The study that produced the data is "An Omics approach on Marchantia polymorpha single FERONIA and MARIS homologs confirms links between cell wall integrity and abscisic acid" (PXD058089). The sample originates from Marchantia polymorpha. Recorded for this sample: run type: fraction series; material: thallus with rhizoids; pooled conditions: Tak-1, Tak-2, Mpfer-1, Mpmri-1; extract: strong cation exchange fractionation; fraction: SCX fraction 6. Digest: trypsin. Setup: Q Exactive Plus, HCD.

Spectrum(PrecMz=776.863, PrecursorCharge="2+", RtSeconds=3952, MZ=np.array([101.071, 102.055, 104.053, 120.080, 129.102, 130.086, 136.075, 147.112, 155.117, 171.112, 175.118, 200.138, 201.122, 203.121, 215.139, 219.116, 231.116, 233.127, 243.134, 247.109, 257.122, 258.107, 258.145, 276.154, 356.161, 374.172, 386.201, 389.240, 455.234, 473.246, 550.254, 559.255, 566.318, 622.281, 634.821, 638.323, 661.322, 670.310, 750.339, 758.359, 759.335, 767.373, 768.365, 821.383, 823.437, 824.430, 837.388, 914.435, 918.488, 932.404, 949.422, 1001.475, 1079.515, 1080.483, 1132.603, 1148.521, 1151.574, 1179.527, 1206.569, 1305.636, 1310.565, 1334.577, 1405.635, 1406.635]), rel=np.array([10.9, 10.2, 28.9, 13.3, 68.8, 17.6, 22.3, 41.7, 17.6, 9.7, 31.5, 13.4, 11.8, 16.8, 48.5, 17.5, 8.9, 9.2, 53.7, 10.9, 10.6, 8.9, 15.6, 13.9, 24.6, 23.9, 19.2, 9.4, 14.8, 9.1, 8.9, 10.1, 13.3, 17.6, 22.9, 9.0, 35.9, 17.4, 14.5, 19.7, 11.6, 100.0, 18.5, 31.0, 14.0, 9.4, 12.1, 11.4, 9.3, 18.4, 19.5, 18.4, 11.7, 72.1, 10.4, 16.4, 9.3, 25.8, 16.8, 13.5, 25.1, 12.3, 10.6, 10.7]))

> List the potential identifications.
EIMVMQAQSC[Carbamidomethyl]DLK
Match confidence: 99%

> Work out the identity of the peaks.
147.112  y1
622.281  y5
750.339  y6
821.383  y7
949.422  y8
1080.483  y9
1179.527  y10
1310.565  y11
243.134  b2
374.172  b3
473.246  b4
1406.635  b12
129.102  y1-H2O
130.086  y1-NH3
932.404  y8-NH3
356.161  b3-H2O
455.234  b4-H2O
102.055  a1
215.139  a2
101.071  Imm-Q
104.053  Imm-M

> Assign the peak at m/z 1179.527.
The annotation at m/z 1179.527 is y10, which stands for the last 10 residues (VMQAQSCDLK), charge 1+.

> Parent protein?
Small ribosomal subunit protein eS1 (AXG93_4666s1090, A0A176W283), residues 170 to 182 (shared; other genes: 1).